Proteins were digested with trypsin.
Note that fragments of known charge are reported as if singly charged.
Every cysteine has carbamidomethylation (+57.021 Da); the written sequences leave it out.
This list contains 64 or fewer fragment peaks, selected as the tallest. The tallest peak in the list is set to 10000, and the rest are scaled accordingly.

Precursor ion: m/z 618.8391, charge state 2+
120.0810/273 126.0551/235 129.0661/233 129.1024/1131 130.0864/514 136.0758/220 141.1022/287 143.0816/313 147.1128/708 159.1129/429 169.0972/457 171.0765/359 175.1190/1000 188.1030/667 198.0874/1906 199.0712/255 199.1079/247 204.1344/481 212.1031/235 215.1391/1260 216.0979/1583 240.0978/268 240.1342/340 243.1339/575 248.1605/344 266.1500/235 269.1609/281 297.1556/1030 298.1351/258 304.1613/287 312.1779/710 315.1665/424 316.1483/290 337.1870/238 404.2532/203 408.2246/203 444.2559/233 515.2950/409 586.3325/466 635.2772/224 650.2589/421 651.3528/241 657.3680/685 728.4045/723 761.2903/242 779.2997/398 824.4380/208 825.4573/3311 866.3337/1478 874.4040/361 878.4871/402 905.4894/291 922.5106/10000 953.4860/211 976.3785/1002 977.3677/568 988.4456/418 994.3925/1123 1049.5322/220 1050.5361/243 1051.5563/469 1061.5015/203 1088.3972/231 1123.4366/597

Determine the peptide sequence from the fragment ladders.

The precursor m/z of 618.8391 at charge 2+ translates to a neutral mass of 1235.664 Da.

Reading the y ions from the C-terminus, with water plus a proton (19.018) as the start:
y1 175.1190: +156.1012 = R
y ion 444.2559: +269.1369 = residues not identified by this step
y ion 515.2950: +71.0391 = A
y ion 586.3325: +71.0375 = A
y ion 657.3680: +71.0355 = A
y ion 728.4045: +71.0365 = A
y ion 825.4573: +97.0528 = P
y ion 922.5106: +97.0533 = P
Taking the last y ion from MH+ leaves 314.16 = possibly K + W

Stepping through the b ions from the N-terminus, beginning from a proton (1.007):
b2 216.0979: +215.0906 = possibly N + T, or Q + S
b3 315.1665: +99.0686 = V
b ion 651.3528: +336.1863 = residues not identified by this step

What the steps support is (215.0906 Da)VPPAAAA(269.1369 Da)R; they leave the rest open.

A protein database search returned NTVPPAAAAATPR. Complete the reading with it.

215.0906: NT, 215.091 by calculation
269.1369: ATP, 269.138 by calculation
The peptide's calculated mass is 1235.662 Da.

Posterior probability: 99%
What each peak is:
  141.1022 internal PA-CO
  143.0816 internal AA
  169.0972 internal PA
  175.1190 y1
  188.1030 a2
  198.0874 b2-H2O
  199.0712 b2-NH3
  199.1079 internal TP
  216.0979 b2
  240.1342 internal PAA
  266.1500 internal PPA
  297.1556 b3-H2O
  315.1665 b3
  337.1870 internal PPAA
  408.2246 internal PPAAA
  444.2559 y4
  515.2950 y5
  586.3325 y6
  651.3528 b7
  657.3680 y7
  728.4045 y8
  825.4573 y9
  905.4894 y10-NH3
  922.5106 y10